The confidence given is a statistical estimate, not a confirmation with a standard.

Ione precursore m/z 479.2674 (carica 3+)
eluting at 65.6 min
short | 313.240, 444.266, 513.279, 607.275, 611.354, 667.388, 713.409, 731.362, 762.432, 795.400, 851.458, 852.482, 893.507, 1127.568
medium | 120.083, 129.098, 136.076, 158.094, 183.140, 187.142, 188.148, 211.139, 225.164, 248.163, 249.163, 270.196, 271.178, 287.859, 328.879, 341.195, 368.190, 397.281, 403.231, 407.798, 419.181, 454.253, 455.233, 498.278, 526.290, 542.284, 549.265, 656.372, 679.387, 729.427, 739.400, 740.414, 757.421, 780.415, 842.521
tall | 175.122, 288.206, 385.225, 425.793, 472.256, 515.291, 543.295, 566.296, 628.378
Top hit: RLDSALTIYDLR [confident, 99%]
Modified residues: none
Mass error: -1.9 ppm
Share of listed intensity explained: 63%
Cleavages seen: 10 of 11
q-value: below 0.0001
Measured neutral mass: 1434.780 Da
Stretches of unproven order: R1-L2
Fragment annotation: 136.076 = imm. Y, 158.094 = y1-NH3, 175.122 = y1, 270.196 = b2, 271.178 = y2-NH3, 288.206 = y2, 368.190 = b3-NH3, 385.225 = b3, 403.231 = y3, 455.233 = b4-NH3, 472.256 = b4, 526.290 = y9++, 543.295 = b5, 549.265 = y4-NH3, 566.296 = y4, 628.378 = a6, 656.372 = b6, 679.387 = y5, 729.427 = a7, 739.400 = b7-H2O, 757.421 = b7, 762.432 = y6-H2O, 780.415 = y6, 852.482 = b8-H2O, 893.507 = y7

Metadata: Sample organism: Corynebacterium glutamicum ATCC 13032. The sample: strain: ATCC 13032; genotype: wild type; material: cells; medium: glucose minimal medium; time: late exponential phase; treatment: regular iron; dose: 36 µM iron. Protease for the digest: trypsin. MS instrument: TripleTOF 6600.